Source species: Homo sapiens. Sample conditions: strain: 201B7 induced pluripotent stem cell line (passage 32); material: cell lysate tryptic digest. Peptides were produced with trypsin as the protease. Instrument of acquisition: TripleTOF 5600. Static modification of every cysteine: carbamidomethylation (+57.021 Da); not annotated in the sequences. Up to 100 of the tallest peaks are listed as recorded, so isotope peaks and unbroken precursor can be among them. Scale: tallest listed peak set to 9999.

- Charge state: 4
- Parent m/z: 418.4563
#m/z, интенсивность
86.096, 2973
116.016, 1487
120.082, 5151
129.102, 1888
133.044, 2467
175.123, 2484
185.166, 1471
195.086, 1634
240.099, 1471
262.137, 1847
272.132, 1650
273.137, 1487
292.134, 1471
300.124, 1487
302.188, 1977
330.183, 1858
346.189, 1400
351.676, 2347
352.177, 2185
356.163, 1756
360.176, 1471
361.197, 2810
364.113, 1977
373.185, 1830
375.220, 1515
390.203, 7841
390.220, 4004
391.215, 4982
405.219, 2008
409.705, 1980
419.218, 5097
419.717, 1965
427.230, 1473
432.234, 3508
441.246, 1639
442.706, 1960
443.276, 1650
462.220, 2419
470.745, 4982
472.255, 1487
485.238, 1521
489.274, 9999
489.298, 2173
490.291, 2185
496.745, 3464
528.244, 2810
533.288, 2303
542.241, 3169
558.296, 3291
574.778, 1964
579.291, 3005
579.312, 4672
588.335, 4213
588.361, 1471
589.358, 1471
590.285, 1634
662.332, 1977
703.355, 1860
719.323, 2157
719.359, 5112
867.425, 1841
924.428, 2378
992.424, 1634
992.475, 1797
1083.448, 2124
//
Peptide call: PGHLQEGFGCVVTNR (99%)
Modified residues: only the fixed ones; Formula: C71H111N23O22S; Calculated mass: 1669.7995 Da; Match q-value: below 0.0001; Protein match: SERPINE1 mRNA-binding protein 1 (SERBP1, Q8NC51); Position in protein: 2-16; Neutral mass: 1669.796 Da
Peak identities: 86.096 -> imm(L/I), 120.082 -> imm(F), 133.044 -> imm(C(cam)), 272.132 -> y2-NH3, 292.134 -> b3, 360.176 -> b7++, 373.185 -> y3-NH3, 390.203 -> y3, 405.219 -> b4, 462.220 -> b9++, 472.255 -> y4-NH3, 489.274 -> y4, 533.288 -> b5, 542.241 -> b10++, 588.335 -> y5, 662.332 -> b6, 719.359 -> b7, 992.475 -> y9-NH3, 1083.448 -> b10